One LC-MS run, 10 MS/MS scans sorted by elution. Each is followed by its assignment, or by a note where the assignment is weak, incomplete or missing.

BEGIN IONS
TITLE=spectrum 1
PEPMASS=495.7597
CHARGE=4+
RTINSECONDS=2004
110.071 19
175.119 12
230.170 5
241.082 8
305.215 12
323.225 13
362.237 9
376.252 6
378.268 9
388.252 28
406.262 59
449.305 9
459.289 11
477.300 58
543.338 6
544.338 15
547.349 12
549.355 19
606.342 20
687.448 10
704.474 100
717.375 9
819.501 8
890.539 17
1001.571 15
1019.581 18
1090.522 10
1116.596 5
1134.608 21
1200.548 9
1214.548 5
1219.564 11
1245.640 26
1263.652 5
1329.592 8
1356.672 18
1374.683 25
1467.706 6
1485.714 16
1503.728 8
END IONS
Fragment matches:
- 175.119: y1
- 241.082: EE[-18.0106] internal
- 305.215: whole tag
- 378.268: a1
- 406.262: b1
- 449.305: a2
- 459.289: b2-H2O
- 477.300: b2
- 606.342: b3
- 687.448: y3-NH3
- 704.474: y3
- 717.375: b4
- 819.501: y4
- 890.539: y5
- 1001.571: y6-H2O
- 1019.581: y6
- 1116.596: y7-H2O
- 1134.608: y7
- 1245.640: y8-H2O
- 1263.652: y8
- 1356.672: y9-H2O
- 1374.683: y9
- 1485.714: y10-H2O
- 1503.728: y10
Interpretation: [+304.2071]-TAEE[-18.0106]EDEADPK[+304.2071]R
Confidence: strong, 85%
Competing matches: none in contention

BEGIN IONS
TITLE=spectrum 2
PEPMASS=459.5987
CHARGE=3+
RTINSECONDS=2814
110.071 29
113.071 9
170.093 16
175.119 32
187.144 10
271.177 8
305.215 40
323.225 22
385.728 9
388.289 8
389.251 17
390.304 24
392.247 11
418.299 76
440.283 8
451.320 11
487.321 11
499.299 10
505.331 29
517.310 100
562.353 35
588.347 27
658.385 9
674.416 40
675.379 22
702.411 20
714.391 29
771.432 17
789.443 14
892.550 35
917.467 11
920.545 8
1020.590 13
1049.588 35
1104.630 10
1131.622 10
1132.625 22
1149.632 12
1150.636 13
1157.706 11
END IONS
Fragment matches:
- 175.119: y1
- 271.177: y2-NH3
- 305.215: whole tag
- 389.251: y3
- 390.304: a1
- 418.299: b1
- 487.321: b2-H2O
- 499.299: y5-H2O
- 505.331: b2
- 517.310: y5
- 562.353: b3
- 588.347: y6
- 674.416: a5
- 675.379: y7
- 702.411: b5
- 714.391: y8-H2O
- 771.432: b6-H2O
- 789.443: b6
Interpretation: [+304.2071]-LSGT[-18.0106]GSAGATIR
Confidence: moderate, 65%
Competing matches: [+304.2071]-LSGTGS[-18.0106]AGATIR, very weak, 15%

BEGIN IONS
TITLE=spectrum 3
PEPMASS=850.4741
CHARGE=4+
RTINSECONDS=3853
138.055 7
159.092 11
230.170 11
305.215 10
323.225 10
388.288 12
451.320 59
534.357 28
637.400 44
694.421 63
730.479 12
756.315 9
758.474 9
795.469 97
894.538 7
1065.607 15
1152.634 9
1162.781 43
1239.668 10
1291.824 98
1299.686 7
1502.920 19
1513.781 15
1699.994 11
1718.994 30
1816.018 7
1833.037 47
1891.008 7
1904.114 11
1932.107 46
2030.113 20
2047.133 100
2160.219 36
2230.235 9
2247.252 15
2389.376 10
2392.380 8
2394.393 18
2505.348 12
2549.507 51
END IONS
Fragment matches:
- 159.092: Imm-W
- 305.215: whole tag
- 451.320: y1
- 534.357: b2
- 637.400: y2
- 694.421: y3
- 730.479: b4
- 758.474: PVK[+304.2071]E internal
- 795.469: y4
- 894.538: y5
- 1065.607: y8
- 1152.634: y9
- 1162.781: b5
- 1239.668: y10
- 1291.824: b6
- 1502.920: b8
- 1718.994: b10
- 1816.018: b11-NH3
- 1833.037: b11
- 1904.114: a12
- 1932.107: b12
- 2030.113: b13-NH3
- 2047.133: b13
- 2160.219: b14
- 2230.235: b15-NH3
- 2247.252: b15
- 2505.348: b19
Interpretation: K[+304.2071]TPVK[+304.2071]EPNSENVDISSGGGVTGWK[+304.2071]
Confidence: very strong, 98%
Competing matches: none in contention

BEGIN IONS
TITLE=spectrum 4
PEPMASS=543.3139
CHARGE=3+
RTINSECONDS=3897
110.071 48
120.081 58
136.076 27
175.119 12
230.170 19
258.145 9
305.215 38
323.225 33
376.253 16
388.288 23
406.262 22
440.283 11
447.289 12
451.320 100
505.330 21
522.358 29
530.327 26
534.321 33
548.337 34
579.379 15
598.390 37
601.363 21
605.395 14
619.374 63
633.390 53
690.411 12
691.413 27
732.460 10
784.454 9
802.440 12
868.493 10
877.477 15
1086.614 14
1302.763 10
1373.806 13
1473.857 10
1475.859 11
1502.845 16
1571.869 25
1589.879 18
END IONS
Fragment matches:
- 120.081: Imm-F
- 305.215: whole tag
- 376.253: b1
- 447.289: b2
- 451.320: y1
- 505.330: y2-NH3
- 522.358: y2
- 530.327: b3-H2O
- 548.337: b3
- 601.363: b4-H2O
- 605.395: y3
- 619.374: b4
- 690.411: b5
Interpretation: [+304.2071]-AATAAADFT[-18.0106]AK[+304.2071]
Confidence: strong, 90%
Competing matches: none in contention

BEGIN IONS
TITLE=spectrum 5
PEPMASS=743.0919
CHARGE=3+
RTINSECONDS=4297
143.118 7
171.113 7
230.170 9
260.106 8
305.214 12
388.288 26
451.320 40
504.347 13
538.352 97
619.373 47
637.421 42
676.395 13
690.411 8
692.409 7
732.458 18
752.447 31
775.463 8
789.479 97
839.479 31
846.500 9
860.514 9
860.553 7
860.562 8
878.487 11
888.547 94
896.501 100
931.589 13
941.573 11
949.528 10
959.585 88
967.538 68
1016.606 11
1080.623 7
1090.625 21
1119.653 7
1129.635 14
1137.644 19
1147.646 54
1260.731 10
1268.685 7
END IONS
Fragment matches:
- 143.118: IG-CO internal
- 171.113: IG internal
- 260.106: AMG internal
- 305.214: whole tag
- 451.320: y1
- 504.347: b2
- 538.352: y2
- 619.373: b3
- 637.421: y3
- 732.458: b4
- 752.447: y4
- 789.479: b5
- 839.479: y5
- 860.553: a6
- 878.487: y6-H2O
- 888.547: b6
- 896.501: y6
- 931.589: a7
- 941.573: b7-H2O
- 949.528: y7-H2O
- 959.585: b7
- 967.538: y7
- 1080.623: y8
- 1090.625: b8
- 1119.653: a9
- 1129.635: b9-H2O
- 1137.644: y9
- 1147.646: b9
- 1260.731: b10
- 1268.685: y10
Interpretation: K[+304.2071]ADIGVAMGIAGSDVSK[+304.2071]
Confidence: very strong, 98%
Competing matches: none in contention

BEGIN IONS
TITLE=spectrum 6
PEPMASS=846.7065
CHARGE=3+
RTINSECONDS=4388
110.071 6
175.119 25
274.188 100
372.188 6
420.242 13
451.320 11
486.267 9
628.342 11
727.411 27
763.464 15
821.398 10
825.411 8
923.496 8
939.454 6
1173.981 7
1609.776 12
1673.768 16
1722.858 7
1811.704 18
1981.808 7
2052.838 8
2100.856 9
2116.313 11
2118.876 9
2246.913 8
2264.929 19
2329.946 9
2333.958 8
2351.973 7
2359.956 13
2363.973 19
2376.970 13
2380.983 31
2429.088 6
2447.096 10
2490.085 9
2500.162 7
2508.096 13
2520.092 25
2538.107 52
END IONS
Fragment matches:
- 175.119: y1
- 274.188: y2
- 372.188: y3-NH3
- 420.242: b1
- 486.267: y4
- 628.342: y6
- 727.411: y7
- 821.398: b5
- 825.411: y8-NH3
- 939.454: y9-NH3
- 1811.704: b13
- 1981.808: b15
- 2052.838: b16
- 2100.856: y19-H2O
- 2118.876: y19
- 2246.913: b18-H2O
- 2264.929: b18
- 2538.107: parent
Interpretation: [+304.2071]-DQSGEYEC[+57.0215]SALNDVAAPDVR, carrying a calcium ion in place of two protons (+37.947 Da) at an undetermined site
Confidence: weak, 40%
Competing matches: none in contention

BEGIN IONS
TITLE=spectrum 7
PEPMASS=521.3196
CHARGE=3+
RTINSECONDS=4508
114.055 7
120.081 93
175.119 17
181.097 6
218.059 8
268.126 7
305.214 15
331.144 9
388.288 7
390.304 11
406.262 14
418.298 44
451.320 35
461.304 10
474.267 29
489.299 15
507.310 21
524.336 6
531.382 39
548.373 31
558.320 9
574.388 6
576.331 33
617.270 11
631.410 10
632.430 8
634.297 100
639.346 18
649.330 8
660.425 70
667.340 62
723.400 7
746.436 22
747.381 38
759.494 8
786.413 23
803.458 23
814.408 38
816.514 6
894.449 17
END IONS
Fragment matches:
- 305.214: whole tag
- 390.304: a1
- 418.298: b1
- 451.320: y1
- 531.382: b2
- 548.373: y2
- 631.410: y3
- 632.430: a3
- 660.425: b3
- 746.436: y4
- 759.494: b4
- 803.458: y5
- 816.514: b5
Interpretation: [+304.2071]-IIEVGDT[-18.0106]PK[+304.2071]
Confidence: moderate, 80%
Competing matches: [+304.2071]-IIEVGD[-18.0106]TPK[+304.2071], very weak, 10%

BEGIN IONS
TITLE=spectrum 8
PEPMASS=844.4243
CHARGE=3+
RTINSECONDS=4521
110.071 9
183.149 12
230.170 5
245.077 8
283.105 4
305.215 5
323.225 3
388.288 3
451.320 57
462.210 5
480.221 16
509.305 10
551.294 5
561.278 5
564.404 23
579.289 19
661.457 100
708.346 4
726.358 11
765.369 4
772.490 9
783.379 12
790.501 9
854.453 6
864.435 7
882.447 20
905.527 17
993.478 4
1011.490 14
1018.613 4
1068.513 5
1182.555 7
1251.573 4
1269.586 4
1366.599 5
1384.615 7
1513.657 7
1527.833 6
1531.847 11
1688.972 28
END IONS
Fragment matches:
- 110.071: Imm-H
- 245.077: DE internal
- 305.215: whole tag
- 451.320: y1
- 462.210: b4-H2O
- 480.221: b4
- 551.294: a5
- 561.278: b5-H2O
- 564.404: y2
- 579.289: b5
- 661.457: y3
- 708.346: b6-H2O
- 726.358: b6
- 765.369: b7-H2O
- 772.490: y4-H2O
- 783.379: b7
- 790.501: y4
- 854.453: a8
- 864.435: b8-H2O
- 882.447: b8
- 905.527: y5
- 993.478: b9-H2O
- 1011.490: b9
- 1018.613: y6
- 1068.513: b10
- 1182.555: b11
- 1251.573: b12-H2O
- 1269.586: b12
- 1366.599: b13-H2O
- 1384.615: b13
- 1513.657: b14
Interpretation: ENVHVFGVEGNSDELDEPIK[+304.2071]
Confidence: very strong, 99%
Competing matches: none in contention

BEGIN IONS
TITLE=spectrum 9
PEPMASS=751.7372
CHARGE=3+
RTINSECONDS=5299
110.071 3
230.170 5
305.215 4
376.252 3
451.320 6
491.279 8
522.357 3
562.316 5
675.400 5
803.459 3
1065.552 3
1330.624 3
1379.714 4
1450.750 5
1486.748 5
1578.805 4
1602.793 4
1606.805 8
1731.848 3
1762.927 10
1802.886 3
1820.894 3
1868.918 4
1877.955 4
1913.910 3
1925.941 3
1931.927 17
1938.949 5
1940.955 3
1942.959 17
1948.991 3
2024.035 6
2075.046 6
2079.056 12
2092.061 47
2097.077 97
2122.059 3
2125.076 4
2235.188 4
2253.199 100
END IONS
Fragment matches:
- 305.215: whole tag
- 376.252: b1
- 451.320: y1
- 491.279: b2
- 522.357: y2
- 562.316: b3
- 675.400: b4
- 803.459: b5
- 1065.552: y7
- 1379.714: y11
- 1450.750: y12
- 1486.748: b12
- 1578.805: y13
- 1731.848: b15
- 1762.927: y15
- 1802.886: b16
- 1877.955: y16
- 2253.199: parent
Interpretation: [+304.2071]-ADALQAGASVFESSAAK[+304.2071] with a sodium ion in place of a proton (+21.982 Da); the site is not settled
Confidence: strong, 90%
Competing matches: none in contention

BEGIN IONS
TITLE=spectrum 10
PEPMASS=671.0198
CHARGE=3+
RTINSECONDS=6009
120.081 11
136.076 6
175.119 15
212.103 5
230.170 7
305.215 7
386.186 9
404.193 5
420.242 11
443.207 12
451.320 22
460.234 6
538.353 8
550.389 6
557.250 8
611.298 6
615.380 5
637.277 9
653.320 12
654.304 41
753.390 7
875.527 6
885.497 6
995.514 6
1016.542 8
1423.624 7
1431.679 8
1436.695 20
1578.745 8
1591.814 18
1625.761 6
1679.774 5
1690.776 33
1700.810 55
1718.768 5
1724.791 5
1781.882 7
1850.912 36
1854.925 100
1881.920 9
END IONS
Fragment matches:
- 120.081: Imm-F
- 305.215: whole tag
- 420.242: b1
- 451.320: y1
- 538.353: y2
- 753.390: b3
- 885.497: y5
- 995.514: b5
- 1016.542: y6
- 1591.814: y10
Interpretation: [+304.2071]-DWFIEMPVESK[+304.2071] plus a sodium ion in place of a proton (+21.982 Da), site not determined
Confidence: strong, 90%
Competing matches: none in contention

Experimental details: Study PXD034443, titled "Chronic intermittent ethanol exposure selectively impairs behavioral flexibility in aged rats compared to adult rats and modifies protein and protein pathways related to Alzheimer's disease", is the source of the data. The biological material was derived from Rattus norvegicus. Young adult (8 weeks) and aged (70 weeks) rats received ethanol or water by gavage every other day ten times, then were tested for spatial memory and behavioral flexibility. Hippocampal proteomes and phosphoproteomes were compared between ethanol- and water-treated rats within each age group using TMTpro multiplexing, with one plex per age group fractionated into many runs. Protease: trypsin. Run on Q Exactive HF.